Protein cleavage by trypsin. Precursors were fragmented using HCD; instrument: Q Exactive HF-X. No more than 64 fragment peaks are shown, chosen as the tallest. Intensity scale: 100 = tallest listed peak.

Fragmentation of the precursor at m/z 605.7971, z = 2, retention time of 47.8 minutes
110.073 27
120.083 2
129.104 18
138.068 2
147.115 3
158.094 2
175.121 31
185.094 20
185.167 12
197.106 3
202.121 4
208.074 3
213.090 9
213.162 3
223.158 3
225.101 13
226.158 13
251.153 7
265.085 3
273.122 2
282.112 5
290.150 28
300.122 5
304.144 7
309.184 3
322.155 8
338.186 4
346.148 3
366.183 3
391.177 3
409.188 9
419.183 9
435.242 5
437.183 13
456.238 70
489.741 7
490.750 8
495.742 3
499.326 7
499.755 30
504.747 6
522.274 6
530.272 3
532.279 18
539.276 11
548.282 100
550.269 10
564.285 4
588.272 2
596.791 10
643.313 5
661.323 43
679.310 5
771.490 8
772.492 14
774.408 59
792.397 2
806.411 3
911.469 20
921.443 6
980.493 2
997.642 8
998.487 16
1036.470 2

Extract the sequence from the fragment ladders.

The neutral mass is 1209.580 Da for the 2+ precursor at m/z 605.7971.

The y ions, taken from the C-terminus, build up from water plus a proton (19.018):
y1 175.121: +156.103 = R
y2 290.150: +115.029 = D
y4 532.279: +242.129 = a mass that would fit E + L/I, or K + N
y5 661.323: +129.044 = E
y6 774.408: +113.085 = L/I
y7 911.469: +137.061 = H
From the final y ion to the full peptide (MH+): 299.12 = an unread stretch

b series | from N-terminus | start H+ (1.007):
b2 213.090: +212.083 = a mass that would fit D + P
b3 300.122: +87.032 = S
b4 437.183: +137.061 = H
b5 550.269: +113.086 = L/I
b6 679.310: +129.041 = E
b7 792.397: +113.087 = L/I
b8 921.443: +129.046 = E
b9 1036.470: +115.027 = D
Beyond the last b ion, up to the whole peptide (MH+, less water): 156.11 = R

That gives (212.083 Da)SHLELEDR; these steps do not settle the rest. L stands for leucine or isoleucine, which have the same mass.

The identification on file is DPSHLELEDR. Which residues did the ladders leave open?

DP weighs 212.080, for the gap of 212.083.
Total: 1209.563 Da calculated, 1209.580 Da from the precursor.

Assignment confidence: very strong
Fragment matches:
mz,ion
110.073,imm(H)
158.094,y1-NH3
175.121,y1
185.094,a2
197.106,internal SH-CO
213.090,b2
223.158,internal HL-CO
225.101,internal SH
251.153,internal HL
273.122,y2-NH3
282.112,b3-H2O
290.150,y2
300.122,b3
304.144,internal PSH-H2O
322.155,internal PSH
338.186,internal SHL
409.188,a4
435.242,internal PSHL
437.183,b4
456.238,y7 2+
490.750,y8-H2O 2+
499.755,y8 2+
522.274,a5
532.279,y4
539.276,y9-H2O 2+
548.282,y9 2+
550.269,b5
564.285,internal PSHLE
596.791,parent-H2O 2+
643.313,y5-H2O
661.323,y5
679.310,b6
774.408,y6
792.397,b7
911.469,y7
921.443,b8
980.493,y8-H2O
1036.470,b9